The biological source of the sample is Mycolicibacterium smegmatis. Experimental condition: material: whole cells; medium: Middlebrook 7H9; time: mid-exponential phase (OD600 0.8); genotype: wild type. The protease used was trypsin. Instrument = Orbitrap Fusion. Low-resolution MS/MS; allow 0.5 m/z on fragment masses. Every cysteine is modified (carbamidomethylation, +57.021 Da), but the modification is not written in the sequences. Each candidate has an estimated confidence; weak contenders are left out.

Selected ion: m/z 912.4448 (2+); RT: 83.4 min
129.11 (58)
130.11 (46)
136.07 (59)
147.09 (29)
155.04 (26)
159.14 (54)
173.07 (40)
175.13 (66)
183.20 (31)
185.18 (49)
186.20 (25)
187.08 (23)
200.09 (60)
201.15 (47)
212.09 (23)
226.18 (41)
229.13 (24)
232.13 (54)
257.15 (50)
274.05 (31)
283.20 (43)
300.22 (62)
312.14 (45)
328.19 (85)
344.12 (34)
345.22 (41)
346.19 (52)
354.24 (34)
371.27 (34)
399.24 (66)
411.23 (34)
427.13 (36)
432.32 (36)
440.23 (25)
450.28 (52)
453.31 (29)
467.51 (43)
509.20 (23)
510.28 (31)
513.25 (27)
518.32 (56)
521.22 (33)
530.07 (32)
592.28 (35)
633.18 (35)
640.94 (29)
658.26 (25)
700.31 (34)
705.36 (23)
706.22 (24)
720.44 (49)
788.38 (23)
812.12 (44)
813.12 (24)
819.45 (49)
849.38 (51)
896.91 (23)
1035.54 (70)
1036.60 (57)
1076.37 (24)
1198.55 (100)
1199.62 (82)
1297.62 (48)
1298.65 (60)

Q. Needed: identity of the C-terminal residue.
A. Residue: arginine (R).

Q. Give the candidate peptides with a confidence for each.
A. GAAGAAQVYWEQAAAFGR
Reliability: confident

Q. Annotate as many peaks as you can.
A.
m/z 129.11: b2
m/z 136.07: imm. Y
m/z 159.14: imm. W
m/z 175.13: y1
m/z 200.09: b3
m/z 229.13: a4
m/z 232.13: y2
m/z 257.15: b4
m/z 300.22: a5
m/z 328.19: b5
m/z 371.27: a6
m/z 399.24: b6
m/z 450.28: y4
m/z 509.20: b7-H2O
m/z 510.28: b7-NH3
m/z 518.32: y9 2+
m/z 521.22: y5
m/z 592.28: y6
m/z 720.44: y7
m/z 849.38: y8
m/z 1035.54: y9
m/z 1036.60: y9 M+1
m/z 1198.55: y10
m/z 1199.62: y10 M+1
m/z 1297.62: y11